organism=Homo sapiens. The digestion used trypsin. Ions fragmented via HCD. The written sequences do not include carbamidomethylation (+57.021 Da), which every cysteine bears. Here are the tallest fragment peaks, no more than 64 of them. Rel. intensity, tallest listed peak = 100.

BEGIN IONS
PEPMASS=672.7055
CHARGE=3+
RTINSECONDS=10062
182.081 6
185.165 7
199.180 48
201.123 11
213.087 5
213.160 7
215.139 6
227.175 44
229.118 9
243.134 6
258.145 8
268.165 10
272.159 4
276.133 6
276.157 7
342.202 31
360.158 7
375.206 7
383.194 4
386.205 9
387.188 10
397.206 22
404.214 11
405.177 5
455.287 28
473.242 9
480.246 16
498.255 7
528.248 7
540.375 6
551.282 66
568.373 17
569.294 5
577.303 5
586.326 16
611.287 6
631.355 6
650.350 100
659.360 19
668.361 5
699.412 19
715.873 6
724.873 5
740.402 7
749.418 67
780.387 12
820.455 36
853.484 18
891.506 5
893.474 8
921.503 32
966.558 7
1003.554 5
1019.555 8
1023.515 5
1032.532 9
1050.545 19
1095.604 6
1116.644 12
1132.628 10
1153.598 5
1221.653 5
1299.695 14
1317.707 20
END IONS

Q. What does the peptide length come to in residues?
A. It contains 18 residues.

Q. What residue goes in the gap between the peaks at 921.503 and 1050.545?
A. The gap equals 129.042 and corresponds to glutamate (E), which has a residue mass of 129.043.

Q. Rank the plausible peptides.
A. LLLDIMPGLETAVVFQEK
Conf.: 0.99

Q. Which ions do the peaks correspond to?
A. 199.180 (a2), 201.123 (int. LD-CO), 215.139 (int. LE-CO), 227.175 (b2), 229.118 (int. LD), 243.134 (int. LE), 258.145 (y2-H2O), 268.165 (int. PGL), 272.159 (int. TAV), 276.133 (int. FQ), 276.157 (y2), 342.202 (int. LLD), 360.158 (int. DIM), 375.206 (int. VFQ), 386.205 (y3-H2O), 387.188 (y3-NH3), 397.206 (int. PGLE), 404.214 (y3), 405.177 (int. FQE), 455.287 (b4), 473.242 (int. LDIM), 498.255 (int. PGLET), 540.375 (a5), 551.282 (y4), 568.373 (b5), 569.294 (int. PGLETA), 650.350 (y5), 659.360 (y12²⁺), 699.412 (b6), 715.873 (y13-H2O²⁺), 724.873 (y13²⁺), 749.418 (y6), 820.455 (y7), 853.484 (b8), 921.503 (y8), 1032.532 (y9-H2O), 1050.545 (y9), 1095.604 (b10), 1299.695 (y12-H2O), 1317.707 (y12)

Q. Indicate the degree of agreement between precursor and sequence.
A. Theoretical m/z 672.7077; mass error -3.3 ppm.